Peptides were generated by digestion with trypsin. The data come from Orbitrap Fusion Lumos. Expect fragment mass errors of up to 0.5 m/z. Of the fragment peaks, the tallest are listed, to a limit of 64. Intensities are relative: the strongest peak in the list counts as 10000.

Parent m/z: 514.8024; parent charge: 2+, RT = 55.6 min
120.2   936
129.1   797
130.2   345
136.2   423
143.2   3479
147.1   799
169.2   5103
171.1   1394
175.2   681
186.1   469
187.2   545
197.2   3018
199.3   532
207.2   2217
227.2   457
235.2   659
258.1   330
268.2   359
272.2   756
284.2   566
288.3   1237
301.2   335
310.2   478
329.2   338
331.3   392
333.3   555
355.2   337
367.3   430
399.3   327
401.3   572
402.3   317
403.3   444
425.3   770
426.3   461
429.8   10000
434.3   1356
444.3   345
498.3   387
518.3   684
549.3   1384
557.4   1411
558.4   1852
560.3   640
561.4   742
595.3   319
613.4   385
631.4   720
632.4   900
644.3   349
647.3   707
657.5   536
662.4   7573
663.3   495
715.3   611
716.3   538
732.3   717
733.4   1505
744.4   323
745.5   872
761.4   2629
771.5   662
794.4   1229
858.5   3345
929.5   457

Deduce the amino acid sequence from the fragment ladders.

The precursor appears at m/z 514.8024 with charge 2+; its neutral mass is 1027.590 Da.

The y series goes from the C-terminus, and its starting value is water plus a proton (19.018):
y1 147.1: +128.1 = K/Q
y ion 333.3: +186.2 = a gap consistent with W, or A + D, or E + G, or S + V
y ion 434.3: +101.0 = T
y ion 549.3: +115.0 = D
y ion 662.4: +113.1 = L/I
y ion 761.4: +99.0 = V
y ion 858.5: +97.1 = P
Delta mass, final y ion to intact peptide (MH+): 170.1 = a gap consistent with A + V, or G + L/I

From a start of one proton (1.007), the b ions read from the N-terminal end:
b2 171.1: +170.1 = a gap consistent with A + V, or G + L/I
b3 268.2: +97.1 = P
b4 367.3: +99.1 = V
b6 595.3: +228.0 = a gap consistent with D + L/I, or E + V, or M + P, or N + N

Sequence with mass gaps: (170.1 Da)PVLDT(186.2 Da)(K/Q). Each L may be isoleucine.

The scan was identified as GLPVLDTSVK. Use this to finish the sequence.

170.1: GL, 170.106 by calculation
186.2: SV, 186.100 by calculation
The peptide's calculated mass is 1027.591 Da.

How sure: 99%
Annotation:
* 129.1 = y_1-H2O
* 143.2 = a_2
* 147.1 = y_1
* 171.1 = b_2
* 268.2 = b_3
* 333.3 = y_3
* 367.3 = b_4
* 429.8 = y_8²⁺
* 434.3 = y_4
* 549.3 = y_5
* 595.3 = b_6
* 644.3 = y_6-H2O
* 662.4 = y_6
* 663.3 = y_6+i
* 744.4 = y_7-NH3
* 761.4 = y_7
* 858.5 = y_8